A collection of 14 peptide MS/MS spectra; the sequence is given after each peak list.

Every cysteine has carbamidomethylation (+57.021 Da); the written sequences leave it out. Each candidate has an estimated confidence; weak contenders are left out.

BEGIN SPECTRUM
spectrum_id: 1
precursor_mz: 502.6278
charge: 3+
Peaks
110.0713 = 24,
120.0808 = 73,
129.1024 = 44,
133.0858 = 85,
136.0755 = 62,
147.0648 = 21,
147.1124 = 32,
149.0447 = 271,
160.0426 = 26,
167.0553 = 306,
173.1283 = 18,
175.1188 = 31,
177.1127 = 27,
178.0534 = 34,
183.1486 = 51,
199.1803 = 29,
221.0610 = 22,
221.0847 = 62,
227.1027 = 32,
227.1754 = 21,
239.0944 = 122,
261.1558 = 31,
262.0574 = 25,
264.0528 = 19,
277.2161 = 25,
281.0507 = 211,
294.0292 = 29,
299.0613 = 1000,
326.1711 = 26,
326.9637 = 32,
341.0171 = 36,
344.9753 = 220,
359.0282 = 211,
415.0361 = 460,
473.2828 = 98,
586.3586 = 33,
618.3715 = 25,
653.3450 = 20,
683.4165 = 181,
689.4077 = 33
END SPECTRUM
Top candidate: LLAEPEVAPIGLGAR
Match confidence: high, 90%
Annotation: y7 at 683.4165, y5 at 473.2828, y6 at 586.3586, y1 at 175.1188, a2 at 199.1803, b2 at 227.1754, b6 at 653.3450

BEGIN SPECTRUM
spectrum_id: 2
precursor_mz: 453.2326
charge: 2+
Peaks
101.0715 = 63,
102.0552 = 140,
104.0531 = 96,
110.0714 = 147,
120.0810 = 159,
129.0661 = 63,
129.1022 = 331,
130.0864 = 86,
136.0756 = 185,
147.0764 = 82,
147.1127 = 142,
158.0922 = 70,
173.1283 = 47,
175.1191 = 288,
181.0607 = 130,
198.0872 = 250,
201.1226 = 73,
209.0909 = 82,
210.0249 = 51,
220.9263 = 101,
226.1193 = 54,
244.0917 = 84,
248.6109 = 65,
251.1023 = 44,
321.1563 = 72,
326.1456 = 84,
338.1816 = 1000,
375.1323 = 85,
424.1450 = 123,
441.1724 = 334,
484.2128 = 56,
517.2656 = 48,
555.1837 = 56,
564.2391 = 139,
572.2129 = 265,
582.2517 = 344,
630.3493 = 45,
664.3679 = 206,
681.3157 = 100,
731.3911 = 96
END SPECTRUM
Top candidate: SSNEDILK
Match confidence: high, 90%
Annotation: y1-H2O at 129.1022, y1 at 147.1127, immonium E at 102.0552, y6 at 731.3911, y1-NH3 at 130.0864, a2 at 147.0764

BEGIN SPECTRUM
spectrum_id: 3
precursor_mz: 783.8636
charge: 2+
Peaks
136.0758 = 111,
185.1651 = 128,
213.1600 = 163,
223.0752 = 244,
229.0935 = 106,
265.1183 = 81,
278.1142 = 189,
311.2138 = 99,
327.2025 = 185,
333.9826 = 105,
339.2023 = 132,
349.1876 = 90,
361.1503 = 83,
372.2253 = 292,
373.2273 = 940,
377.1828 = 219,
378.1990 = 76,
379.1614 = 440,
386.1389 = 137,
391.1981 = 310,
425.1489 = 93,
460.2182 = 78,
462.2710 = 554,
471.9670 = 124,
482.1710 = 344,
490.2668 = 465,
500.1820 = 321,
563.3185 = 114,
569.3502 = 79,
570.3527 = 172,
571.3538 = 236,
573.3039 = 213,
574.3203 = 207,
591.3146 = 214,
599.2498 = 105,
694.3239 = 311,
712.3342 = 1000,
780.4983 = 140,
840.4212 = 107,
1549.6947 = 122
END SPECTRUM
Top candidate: NGGFSTYHEPVSGSK
Match confidence: high, 90%
Annotation: y6 at 574.3203, immonium Y at 136.0758, y8 at 840.4212, b3 at 229.0935, y4 at 378.1990

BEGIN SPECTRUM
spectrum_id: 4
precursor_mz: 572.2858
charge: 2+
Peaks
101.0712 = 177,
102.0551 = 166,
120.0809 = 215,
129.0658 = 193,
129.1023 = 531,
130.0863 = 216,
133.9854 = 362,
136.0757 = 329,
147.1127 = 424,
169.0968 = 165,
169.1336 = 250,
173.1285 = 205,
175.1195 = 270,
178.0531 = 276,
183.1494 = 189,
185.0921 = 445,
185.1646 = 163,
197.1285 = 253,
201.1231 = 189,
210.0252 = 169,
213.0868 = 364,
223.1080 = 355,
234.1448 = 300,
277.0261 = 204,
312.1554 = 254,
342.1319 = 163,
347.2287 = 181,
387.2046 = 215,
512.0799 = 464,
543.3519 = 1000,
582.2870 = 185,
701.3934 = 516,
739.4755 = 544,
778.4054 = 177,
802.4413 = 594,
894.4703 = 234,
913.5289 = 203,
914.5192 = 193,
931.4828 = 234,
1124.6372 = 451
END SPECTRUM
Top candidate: DPETGEILNR
Match confidence: high, 90%
Annotation: y7 at 802.4413, y6 at 701.3934, a2 at 185.0921, b2 at 213.0868, y1 at 175.1195, y8 at 931.4828, immonium E at 102.0551, b3 at 342.1319

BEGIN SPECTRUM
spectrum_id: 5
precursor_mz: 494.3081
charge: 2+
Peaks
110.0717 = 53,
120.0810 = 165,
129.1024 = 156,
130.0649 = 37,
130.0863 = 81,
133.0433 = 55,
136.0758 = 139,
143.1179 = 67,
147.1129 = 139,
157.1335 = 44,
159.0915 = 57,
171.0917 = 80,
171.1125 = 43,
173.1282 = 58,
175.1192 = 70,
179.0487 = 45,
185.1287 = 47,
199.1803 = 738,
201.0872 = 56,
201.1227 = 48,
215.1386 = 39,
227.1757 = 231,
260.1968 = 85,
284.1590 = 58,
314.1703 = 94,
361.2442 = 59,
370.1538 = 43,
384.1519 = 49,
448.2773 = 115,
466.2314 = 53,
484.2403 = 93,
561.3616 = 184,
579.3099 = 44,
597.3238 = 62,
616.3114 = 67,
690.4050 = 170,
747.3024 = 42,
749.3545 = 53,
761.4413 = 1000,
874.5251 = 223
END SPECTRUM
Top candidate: LLAELSTIK
Match confidence: very high, 99%
Annotation: y7 at 761.4413, a2 at 199.1803, b2 at 227.1757, y8 at 874.5251, y5 at 561.3616, y6 at 690.4050, y1-H2O at 129.1024, y1 at 147.1129, y4 at 448.2773, int LAE at 314.1703, y2 at 260.1968, y1-NH3 at 130.0863, y3 at 361.2442, int LS-CO at 173.1282, int AE at 201.0872, int LS at 201.1227, int LA at 185.1287, int LA-CO at 157.1335, int TI at 215.1386

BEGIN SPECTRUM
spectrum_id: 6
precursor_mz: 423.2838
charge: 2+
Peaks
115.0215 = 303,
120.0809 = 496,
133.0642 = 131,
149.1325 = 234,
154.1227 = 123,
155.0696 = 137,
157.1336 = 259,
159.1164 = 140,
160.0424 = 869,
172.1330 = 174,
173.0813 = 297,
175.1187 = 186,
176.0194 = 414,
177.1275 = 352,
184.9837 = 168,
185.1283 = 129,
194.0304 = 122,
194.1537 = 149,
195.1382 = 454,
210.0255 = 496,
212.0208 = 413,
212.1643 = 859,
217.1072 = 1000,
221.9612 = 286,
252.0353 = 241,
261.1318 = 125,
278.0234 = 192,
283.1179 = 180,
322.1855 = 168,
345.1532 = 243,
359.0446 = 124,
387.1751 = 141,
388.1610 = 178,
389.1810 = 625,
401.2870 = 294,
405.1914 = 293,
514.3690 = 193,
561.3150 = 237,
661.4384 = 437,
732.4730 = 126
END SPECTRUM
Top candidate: LAFILIR
Match confidence: very high, 98%
Annotation: immonium F at 120.0809, y5 at 661.4384, y3 at 401.2870, a2 at 157.1336, y4 at 514.3690, y1 at 175.1187, b2 at 185.1283, y6 at 732.4730

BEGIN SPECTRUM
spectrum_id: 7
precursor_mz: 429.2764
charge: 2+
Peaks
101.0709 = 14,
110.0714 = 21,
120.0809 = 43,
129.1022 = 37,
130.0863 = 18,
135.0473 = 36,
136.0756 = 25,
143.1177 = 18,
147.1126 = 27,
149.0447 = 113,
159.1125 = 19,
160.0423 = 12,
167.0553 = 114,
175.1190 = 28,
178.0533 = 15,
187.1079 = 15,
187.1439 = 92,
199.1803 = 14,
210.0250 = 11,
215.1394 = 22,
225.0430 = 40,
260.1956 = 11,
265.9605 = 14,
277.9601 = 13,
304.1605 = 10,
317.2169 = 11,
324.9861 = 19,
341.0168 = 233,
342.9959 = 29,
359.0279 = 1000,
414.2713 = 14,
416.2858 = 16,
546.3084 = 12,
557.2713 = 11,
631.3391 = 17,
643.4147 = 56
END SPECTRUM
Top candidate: TLVQVGLK
Match confidence: high, 90%
Annotation: a2 at 187.1439, y6 at 643.4147, y1-H2O at 129.1022, y1 at 147.1126, b2 at 215.1394, y1-NH3 at 130.0863, y4 at 416.2858, immonium Q at 101.0709, y2 at 260.1956, y3 at 317.2169

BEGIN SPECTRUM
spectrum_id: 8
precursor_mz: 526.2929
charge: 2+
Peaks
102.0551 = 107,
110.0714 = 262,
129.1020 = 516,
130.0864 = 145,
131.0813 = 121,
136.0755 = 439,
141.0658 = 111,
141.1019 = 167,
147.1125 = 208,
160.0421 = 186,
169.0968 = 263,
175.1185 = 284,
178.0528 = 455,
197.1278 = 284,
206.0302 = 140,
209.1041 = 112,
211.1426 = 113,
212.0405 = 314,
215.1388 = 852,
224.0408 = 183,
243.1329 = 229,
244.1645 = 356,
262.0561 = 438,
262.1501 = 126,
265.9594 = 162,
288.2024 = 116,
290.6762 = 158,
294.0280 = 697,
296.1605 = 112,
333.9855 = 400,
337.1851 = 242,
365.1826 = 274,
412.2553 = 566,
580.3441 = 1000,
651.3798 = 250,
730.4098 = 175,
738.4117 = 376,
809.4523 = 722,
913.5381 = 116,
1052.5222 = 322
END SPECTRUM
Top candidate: EIASAPAPAPK
Match confidence: very high, 99%
Annotation: y6 at 580.3441, a2 at 215.1388, y9 at 809.4523, y4 at 412.2553, y1-H2O at 129.1020, y8 at 738.4117, y2 at 244.1645, int AP at 169.0968, y7 at 651.3798, int APAP at 337.1851, b2 at 243.1329, y1 at 147.1125, int AP-CO at 141.1019, y6++ at 290.6762, y1-NH3 at 130.0864, b3-H2O at 296.1605, a1 at 102.0551

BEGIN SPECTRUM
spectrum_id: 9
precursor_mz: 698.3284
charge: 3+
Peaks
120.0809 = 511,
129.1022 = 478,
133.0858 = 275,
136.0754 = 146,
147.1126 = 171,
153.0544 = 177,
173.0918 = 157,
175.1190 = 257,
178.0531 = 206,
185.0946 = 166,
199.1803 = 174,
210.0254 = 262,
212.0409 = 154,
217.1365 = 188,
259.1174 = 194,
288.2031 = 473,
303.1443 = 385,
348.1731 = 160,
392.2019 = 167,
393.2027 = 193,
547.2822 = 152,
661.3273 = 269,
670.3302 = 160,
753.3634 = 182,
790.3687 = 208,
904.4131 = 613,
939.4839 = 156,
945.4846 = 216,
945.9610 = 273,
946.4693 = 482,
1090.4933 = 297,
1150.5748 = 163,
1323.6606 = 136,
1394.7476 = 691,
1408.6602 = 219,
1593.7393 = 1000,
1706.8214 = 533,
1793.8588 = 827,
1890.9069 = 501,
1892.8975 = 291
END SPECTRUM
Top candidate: LHTGNFTFDGVNENGSDIR
Match confidence: high, 90%
Annotation: y8 at 904.4131, immonium F at 120.0809, y2 at 288.2031, b10 at 1090.4933, y6 at 661.3273, y1 at 175.1190, y7 at 790.3687, b7-H2O at 753.3634, b6 at 670.3302, y5 at 547.2822

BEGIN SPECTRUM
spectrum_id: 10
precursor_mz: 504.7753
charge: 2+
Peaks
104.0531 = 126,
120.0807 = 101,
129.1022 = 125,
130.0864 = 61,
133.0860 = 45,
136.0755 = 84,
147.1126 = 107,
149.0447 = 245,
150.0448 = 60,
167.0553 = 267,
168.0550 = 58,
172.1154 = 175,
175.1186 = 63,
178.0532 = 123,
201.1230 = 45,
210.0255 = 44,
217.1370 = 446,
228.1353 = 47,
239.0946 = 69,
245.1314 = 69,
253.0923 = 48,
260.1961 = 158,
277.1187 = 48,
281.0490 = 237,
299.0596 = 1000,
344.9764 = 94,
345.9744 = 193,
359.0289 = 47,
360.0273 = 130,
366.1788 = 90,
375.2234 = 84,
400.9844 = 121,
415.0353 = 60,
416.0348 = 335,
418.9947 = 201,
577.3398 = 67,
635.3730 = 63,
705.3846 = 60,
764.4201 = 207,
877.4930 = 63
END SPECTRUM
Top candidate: MIEFIDLK
Match confidence: very high, 99%
Annotation: a2 at 217.1370, y6 at 764.4201, y2 at 260.1961, immonium M at 104.0531, y1-H2O at 129.1022, y1 at 147.1126, immonium F at 120.0807, y3 at 375.2234, b2 at 245.1314, y5 at 635.3730, y7 at 877.4930, y1-NH3 at 130.0864

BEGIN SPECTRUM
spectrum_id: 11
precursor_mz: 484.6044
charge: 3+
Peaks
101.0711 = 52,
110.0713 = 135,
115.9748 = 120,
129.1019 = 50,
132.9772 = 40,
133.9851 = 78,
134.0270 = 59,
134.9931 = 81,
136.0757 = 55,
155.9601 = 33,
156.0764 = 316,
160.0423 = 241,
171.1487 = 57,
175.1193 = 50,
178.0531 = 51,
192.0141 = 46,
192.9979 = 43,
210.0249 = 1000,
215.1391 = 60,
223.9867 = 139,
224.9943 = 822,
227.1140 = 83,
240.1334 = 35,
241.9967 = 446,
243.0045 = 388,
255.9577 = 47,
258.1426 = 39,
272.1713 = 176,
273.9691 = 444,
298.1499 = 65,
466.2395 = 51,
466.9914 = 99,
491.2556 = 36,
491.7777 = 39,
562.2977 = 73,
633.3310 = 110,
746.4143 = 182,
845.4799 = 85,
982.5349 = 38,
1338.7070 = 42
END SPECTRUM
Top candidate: LENLHVLAASQTR
Match confidence: high, 90%
Annotation: y7 at 746.4143, immonium H at 110.0713, y6 at 633.3310, y8 at 845.4799, y5 at 562.2977, a2 at 215.1391, immonium Q at 101.0711, y1 at 175.1193, y12 at 1338.7070, y9++ at 491.7777, y9 at 982.5349, y4 at 491.2556

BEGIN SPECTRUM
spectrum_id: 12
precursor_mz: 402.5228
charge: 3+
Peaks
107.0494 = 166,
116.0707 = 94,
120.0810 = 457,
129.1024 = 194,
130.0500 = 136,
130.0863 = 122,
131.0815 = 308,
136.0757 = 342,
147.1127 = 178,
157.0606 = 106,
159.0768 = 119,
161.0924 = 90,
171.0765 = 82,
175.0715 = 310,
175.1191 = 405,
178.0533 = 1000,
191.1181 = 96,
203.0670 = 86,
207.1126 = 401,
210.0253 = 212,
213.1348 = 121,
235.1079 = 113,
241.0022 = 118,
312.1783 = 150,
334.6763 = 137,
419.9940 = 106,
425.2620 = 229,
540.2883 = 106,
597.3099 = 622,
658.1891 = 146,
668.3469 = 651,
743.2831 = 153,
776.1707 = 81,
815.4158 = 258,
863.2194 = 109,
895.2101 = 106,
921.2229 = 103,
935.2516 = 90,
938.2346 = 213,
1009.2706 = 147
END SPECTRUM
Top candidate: DSTSFAGDLHR
Match confidence: very high, 99%
Annotation: y6 at 668.3469, y5 at 597.3099, immonium F at 120.0810, y1 at 175.1191, int SF-CO at 207.1126, a2 at 175.0715, y7 at 815.4158, y3 at 425.2620, y2 at 312.1783, y6++ at 334.6763, y3++ at 213.1348, int SF at 235.1079, y4 at 540.2883, b2 at 203.0670

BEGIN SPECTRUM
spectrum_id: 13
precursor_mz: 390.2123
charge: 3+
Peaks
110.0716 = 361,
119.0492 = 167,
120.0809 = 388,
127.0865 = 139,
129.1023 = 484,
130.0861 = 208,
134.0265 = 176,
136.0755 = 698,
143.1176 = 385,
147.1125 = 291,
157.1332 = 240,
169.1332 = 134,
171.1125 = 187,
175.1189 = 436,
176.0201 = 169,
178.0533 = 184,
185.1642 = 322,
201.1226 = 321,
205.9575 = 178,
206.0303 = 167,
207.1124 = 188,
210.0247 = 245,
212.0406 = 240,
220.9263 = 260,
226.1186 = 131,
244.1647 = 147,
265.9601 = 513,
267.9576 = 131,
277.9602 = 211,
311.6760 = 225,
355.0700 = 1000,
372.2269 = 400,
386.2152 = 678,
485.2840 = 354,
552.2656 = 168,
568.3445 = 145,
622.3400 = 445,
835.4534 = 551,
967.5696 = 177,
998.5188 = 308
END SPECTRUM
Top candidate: VAYGGVHVPNR
Match confidence: very high, 99%
Annotation: immonium Y at 136.0755, y3 at 386.2152, y8 at 835.4534, y5 at 622.3400, y1 at 175.1189, a2 at 143.1176, immonium H at 110.0716, y4 at 485.2840, y9 at 998.5188, y5++ at 311.6760, b2 at 171.1125

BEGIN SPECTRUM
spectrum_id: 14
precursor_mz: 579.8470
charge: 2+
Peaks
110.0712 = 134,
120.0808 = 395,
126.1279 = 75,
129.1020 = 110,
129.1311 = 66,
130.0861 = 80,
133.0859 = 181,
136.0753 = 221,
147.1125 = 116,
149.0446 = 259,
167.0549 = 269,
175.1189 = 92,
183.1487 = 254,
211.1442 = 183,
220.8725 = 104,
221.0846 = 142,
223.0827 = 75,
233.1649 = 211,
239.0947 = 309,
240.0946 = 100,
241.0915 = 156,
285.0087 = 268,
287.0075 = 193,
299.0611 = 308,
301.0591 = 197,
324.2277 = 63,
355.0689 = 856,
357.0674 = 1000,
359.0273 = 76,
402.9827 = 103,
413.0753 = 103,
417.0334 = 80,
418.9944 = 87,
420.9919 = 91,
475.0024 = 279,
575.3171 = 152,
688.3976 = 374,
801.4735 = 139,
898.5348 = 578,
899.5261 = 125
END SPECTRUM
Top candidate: FLPLLLEASR
Match confidence: very high, 99%
Annotation: y8 at 898.5348, immonium F at 120.0808, y6 at 688.3976, a2 at 233.1649, y5 at 575.3171, y1 at 175.1189, int LPL at 324.2277

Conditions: Protease used: trypsin. Processing: isotope clusters collapsed and converted to charge 1; other peaks left as measured.